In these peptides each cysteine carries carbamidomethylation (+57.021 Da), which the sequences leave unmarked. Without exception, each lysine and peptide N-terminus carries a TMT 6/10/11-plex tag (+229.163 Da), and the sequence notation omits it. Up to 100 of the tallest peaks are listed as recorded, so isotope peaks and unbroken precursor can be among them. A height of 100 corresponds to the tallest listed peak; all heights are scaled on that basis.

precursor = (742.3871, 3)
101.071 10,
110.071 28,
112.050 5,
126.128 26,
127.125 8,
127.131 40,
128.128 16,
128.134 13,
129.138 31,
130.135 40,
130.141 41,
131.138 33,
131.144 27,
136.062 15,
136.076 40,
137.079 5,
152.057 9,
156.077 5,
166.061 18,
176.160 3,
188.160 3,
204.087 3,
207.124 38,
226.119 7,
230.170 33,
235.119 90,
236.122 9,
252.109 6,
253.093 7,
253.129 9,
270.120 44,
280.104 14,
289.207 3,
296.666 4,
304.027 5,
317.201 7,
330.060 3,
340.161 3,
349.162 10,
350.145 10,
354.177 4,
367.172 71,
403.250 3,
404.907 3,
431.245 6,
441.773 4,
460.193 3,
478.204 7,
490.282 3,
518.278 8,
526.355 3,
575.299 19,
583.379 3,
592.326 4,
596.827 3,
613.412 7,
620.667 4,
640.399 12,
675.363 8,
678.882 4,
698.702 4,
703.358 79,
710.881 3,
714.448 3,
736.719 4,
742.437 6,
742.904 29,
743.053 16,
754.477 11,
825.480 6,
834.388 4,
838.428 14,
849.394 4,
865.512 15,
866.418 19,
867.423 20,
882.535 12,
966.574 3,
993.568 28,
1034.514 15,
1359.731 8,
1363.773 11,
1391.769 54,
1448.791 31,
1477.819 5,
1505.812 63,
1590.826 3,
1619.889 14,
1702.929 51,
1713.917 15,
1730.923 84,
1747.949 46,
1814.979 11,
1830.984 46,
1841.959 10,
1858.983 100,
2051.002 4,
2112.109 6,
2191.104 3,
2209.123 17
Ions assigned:
270.120: y2
367.172: y3
834.388: y8
1359.731: y11
317.201: b1
431.245: b2
518.278: b3
575.299: b4
703.358: b5
866.418: b6
1034.514: b8
1391.769: b9
1448.791: b10
1505.812: b11
1730.923: b13
1858.983: b14
252.109: y2-H2O
253.093: y2-NH3
349.162: y3-H2O
350.145: y3-NH3
478.204: y4-NH3
849.394: b6-NH3
1841.959: b14-NH3
289.207: a1
403.250: a2
490.282: a3
675.363: a5
838.428: a6
1363.773: a9
1477.819: a11
1702.929: a13
1830.984: a14
736.719: parent-NH3+++
207.124: int PH-CO
226.119: int PQ
235.119: int PH
340.161: int GGPQ
354.177: int PQQ
526.355: int PAK
583.379: int PAKG
640.399: int PAKGG
101.071: imm(Q)
110.071: imm(H)
136.076: imm(Y)
230.170: whole tag
126.128: reporter
127.125: reporter
127.131: reporter
128.128: reporter
128.134: reporter
129.138: reporter
130.135: reporter
130.141: reporter
131.138: reporter
131.144: reporter
137.079: imm(Y) iso1
236.122: int PH iso1
867.423: b6 iso1
Proposed sequence: SNSGQYPAKGGPQQPHN (99%)
Modified residues: only the fixed ones; Elemental formula: C90[13C]8H151N27[15N]2O30; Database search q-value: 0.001; From protein: Ly6/PLAUR domain-containing protein 3 (LYPD3, O95274); Taxon: Homo sapiens; Observed mass: 2224.139 Da

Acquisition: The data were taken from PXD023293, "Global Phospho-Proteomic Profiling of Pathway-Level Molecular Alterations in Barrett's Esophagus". In terms of species, the sample is from Homo sapiens. Recorded for this sample: material: esophageal biopsy; multiplexed: Barrett's esophagus, paired adjacent normal and non-Barrett's control biopsies. Enzyme: trypsin. Data were collected on Q Exactive HF-X. Charge deconvolution was applied to those fragments whose charge was readable.